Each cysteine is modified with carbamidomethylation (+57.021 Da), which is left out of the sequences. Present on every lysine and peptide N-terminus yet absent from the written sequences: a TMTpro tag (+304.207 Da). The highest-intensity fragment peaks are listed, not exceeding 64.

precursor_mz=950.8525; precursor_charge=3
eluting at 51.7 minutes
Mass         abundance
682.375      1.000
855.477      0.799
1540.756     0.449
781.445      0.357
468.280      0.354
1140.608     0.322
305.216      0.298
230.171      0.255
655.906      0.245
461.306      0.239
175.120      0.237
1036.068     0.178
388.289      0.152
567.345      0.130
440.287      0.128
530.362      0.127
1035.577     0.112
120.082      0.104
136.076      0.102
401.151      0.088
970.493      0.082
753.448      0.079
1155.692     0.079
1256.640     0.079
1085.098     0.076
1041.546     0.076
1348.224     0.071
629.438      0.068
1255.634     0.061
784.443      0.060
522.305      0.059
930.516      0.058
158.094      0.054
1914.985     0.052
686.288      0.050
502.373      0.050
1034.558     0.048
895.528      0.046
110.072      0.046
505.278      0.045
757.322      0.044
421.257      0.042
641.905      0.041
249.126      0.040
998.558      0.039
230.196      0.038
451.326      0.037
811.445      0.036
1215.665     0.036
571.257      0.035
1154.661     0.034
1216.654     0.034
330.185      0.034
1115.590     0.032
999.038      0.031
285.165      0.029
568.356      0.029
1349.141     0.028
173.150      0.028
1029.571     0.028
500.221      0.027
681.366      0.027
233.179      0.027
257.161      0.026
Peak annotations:
mz,ion
120.082,F immonium
136.076,Y immonium
158.094,y1-17
175.120,y1
249.126,int. TF
257.161,y2-17
305.216,tag ion
401.151,int. PGMD
421.257,y3
440.287,a1
468.280,b1
500.221,int. PGMDV
502.373,int. PK-28
505.278,y4-17
522.305,y4
530.362,int. PK
567.345,b2
571.257,int. PGMDVA
629.438,int. VPK
655.906,b6^2
682.375,b3
753.448,a4
781.445,b4
784.443,y6
855.477,y7
970.493,y8
998.558,b13^2
1035.577,y16^2
1041.546,y9
1085.098,y17^2
1115.590,b15^2
1140.608,y10
1215.665,b17^2
1255.634,y11
1256.640,y11 isotope
1540.756,y14
Suggested sequence: YVDVPKPGMDVADAYVTFVR (secure, 99%)
Elemental formula: C119[13C]14H206N26[15N]4O36S; Theoretical neutral mass: 2849.5283 Da; Error: +2.6 ppm; Matched intensity: 77%; Cleavages seen: 15 of 19; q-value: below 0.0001; Protein: Calcium-dependent secretion activator 1 (Cadps, Q80TJ1); Protein's organism: Mus musculus

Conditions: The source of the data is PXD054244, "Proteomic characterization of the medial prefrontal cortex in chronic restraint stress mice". The biological source of the sample is Mus musculus. Experimental condition: material: medial prefrontal cortex. Digest: trypsin. These spectra were measured on Orbitrap Fusion Lumos.